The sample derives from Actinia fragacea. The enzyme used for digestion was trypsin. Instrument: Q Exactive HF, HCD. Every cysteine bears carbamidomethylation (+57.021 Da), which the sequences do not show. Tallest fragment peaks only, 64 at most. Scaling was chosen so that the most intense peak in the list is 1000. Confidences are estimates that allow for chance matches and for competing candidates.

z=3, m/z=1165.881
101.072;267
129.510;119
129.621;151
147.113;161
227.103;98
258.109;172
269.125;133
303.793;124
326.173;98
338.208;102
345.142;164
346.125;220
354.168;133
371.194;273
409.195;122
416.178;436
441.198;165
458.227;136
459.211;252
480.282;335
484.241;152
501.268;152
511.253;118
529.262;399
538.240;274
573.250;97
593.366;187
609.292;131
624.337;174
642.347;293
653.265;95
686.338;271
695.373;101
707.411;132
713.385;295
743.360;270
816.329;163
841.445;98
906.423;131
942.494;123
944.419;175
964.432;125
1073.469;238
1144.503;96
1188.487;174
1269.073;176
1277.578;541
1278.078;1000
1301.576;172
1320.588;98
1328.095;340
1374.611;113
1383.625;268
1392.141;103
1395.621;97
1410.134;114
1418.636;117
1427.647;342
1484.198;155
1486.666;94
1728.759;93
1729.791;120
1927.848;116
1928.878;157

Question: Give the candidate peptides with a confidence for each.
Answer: ASQELLAQTPEVDSVAQNQNALDEKYDEMMK (confidence 0.99)

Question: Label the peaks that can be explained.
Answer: 1278.078 y22^2 13C | 1277.578 y22^2 | 416.178 b4 | 529.262 b5 | 1427.647 y25^2 | 1328.095 y23^2 | 713.385 b7 | 642.347 b6 | 538.240 y4 | 371.194 internal-QEL | 1383.625 y24-NH3^2 | 101.072 imm(Q) | 1073.469 y8 | 1269.073 y22-NH3^2 | 944.419 y7 | 624.337 b6-H2O | 1188.487 y9 | 258.109 internal-QE | 1301.576 y10 | 441.198 internal-PEVD | 345.142 internal-SQE | 816.329 y6 | 147.113 y1 | 1484.198 y26^2 | 501.268 a5 | 458.227 internal-SQEL | 269.125 b3-H2O | 964.432 y16^2 | 942.494 b9 | 409.195 y3 | 511.253 b5-H2O | 1418.636 y25-H2O^2 | 1927.848 y16 | 1392.141 y24^2 | 695.373 b7-H2O | 227.103 internal-PE | 841.445 b8 | 326.173 internal-PEV | 653.265 y5 | 1486.666 y12 | 1728.759 y14